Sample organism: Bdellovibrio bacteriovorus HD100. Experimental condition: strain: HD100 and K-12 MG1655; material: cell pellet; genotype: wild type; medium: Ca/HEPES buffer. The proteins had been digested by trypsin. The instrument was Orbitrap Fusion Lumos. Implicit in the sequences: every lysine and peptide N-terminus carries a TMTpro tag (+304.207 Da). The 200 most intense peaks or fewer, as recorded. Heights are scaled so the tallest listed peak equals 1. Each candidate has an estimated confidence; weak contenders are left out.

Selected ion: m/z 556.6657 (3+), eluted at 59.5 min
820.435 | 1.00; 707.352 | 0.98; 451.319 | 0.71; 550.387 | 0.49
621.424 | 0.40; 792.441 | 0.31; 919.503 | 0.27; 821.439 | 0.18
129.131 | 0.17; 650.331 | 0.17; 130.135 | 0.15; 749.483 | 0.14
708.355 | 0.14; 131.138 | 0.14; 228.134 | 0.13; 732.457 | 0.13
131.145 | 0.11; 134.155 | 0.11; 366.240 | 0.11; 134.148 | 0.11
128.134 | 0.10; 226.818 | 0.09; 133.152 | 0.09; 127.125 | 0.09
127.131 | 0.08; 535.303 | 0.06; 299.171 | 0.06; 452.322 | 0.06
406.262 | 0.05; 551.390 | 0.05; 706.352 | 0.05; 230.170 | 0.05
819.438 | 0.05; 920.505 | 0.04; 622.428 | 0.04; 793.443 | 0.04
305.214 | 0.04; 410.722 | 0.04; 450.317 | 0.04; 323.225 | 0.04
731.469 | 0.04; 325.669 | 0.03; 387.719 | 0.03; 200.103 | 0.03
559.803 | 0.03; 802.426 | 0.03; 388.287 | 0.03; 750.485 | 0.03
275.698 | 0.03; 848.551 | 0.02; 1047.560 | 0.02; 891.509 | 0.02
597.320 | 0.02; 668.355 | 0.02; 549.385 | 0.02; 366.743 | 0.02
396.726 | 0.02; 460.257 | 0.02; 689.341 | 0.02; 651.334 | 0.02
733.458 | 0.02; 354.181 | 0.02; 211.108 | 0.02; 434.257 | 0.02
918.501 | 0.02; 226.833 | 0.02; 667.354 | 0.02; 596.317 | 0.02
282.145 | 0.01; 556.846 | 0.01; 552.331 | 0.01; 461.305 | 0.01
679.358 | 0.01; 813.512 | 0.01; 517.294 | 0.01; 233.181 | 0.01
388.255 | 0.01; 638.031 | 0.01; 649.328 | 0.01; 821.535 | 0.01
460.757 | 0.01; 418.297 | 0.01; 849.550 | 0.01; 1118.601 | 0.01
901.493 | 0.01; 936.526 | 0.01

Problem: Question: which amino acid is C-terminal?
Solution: K, that is, lysine.

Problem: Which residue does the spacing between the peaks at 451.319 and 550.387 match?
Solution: The residue matching the gap of 99.068 is valine (V), residue mass 99.068.

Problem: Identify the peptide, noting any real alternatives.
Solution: TEDGIVQAVK [high, 99%]

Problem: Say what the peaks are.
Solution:
| m/z | ion |
|---|---|
| 451.319 | y1 |
| 550.387 | y2 |
| 275.698 | y2²⁺ |
| 621.424 | y3 |
| 749.483 | y4 |
| 848.551 | y5 |
| 406.262 | b1 |
| 535.303 | b2 |
| 650.331 | b3 |
| 707.352 | b4 |
| 820.435 | b5 |
| 919.503 | b6 |
| 1047.560 | b7 |
| 1118.601 | b8 |
| 731.469 | y4-H2O |
| 732.457 | y4-NH3 |
| 517.294 | b2-H2O |
| 689.341 | b4-H2O |
| 802.426 | b5-H2O |
| 901.493 | b6-H2O |
| 679.358 | a4 |
| 792.441 | a5 |
| 891.509 | a6 |
| 200.103 | internal QA |
| 228.134 | internal VQ |
| 299.171 | internal VQA |
| 305.214 | tag ion |
| 127.125 | reporter |
| 127.131 | reporter |
| 128.134 | reporter |
| 129.131 | reporter |
| 130.135 | reporter |
| 131.138 | reporter |
| 131.145 | reporter |
| 133.152 | reporter |
| 134.148 | reporter |
| 134.155 | reporter |
| 452.322 | y1 M+1 |
| 551.390 | y2 M+1 |
| 622.428 | y3 M+1 |
| 651.334 | b3 M+1 |
| 708.355 | b4 M+1 |
| 733.458 | y4-NH3 M+1 |
| 750.485 | y4 M+1 |
| 793.443 | a5 M+1 |
| 821.439 | b5 M+1 |
| 849.550 | y5 M+1 |
| 920.505 | b6 M+1 |

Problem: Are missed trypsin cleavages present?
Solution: None present.

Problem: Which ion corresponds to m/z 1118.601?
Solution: m/z 1118.601 is labelled b8, which refers to the first 8 residues (TEDGIVQA), charge 1+.

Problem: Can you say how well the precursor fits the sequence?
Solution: The computed m/z is 556.6656; the error is therefore +0.1 ppm.